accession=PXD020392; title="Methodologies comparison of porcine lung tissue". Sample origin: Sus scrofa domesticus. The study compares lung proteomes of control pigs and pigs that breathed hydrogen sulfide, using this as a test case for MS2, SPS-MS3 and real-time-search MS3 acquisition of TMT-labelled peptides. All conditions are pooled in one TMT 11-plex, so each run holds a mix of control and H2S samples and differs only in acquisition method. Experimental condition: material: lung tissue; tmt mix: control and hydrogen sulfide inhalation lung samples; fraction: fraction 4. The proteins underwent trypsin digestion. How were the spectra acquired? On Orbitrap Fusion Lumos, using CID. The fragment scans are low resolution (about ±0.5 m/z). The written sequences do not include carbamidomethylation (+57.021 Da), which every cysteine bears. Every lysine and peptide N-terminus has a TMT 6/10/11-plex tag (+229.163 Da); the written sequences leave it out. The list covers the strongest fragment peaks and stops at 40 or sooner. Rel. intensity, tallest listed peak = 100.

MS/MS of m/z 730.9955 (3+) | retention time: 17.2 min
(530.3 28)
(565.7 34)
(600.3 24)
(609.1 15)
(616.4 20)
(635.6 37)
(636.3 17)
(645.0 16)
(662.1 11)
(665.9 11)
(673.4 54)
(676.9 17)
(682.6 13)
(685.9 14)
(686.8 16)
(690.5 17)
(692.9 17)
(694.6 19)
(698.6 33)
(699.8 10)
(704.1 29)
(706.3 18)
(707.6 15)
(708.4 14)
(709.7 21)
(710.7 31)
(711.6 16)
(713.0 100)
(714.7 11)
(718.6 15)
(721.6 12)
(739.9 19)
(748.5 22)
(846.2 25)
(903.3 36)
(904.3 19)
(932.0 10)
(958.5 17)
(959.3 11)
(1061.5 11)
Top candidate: AEHM[Oxidation]ETN[Deamidated]ASAGPSPSSDTR
Posterior probability: 0.90
Lower-ranked matches: n/a
PTMs: oxidation on M4 and deamidation on N7; Error: -2.3 ppm; Cleavages seen: 7 of 18; Measured neutral mass: 2189.965 Da; Order not fixed by the main ion series: A1-N7, P12-S13, P14-D17, T18-R19
Peak assignments: [(662.1, "y6"), (846.2, "y8"), (903.3, "y9"), (1061.5, "y11"), (530.3, "b7^2+"), (565.7, "b8^2+"), (609.1, "b9^2+"), (673.4, "b11^2+"), (958.5, "b17^2+"), (600.3, "b9-H2O^2+"), (635.6, "b10-H2O^2+"), (645.0, "b10^2+ or y6-NH3"), (904.3, "y9 isotope")]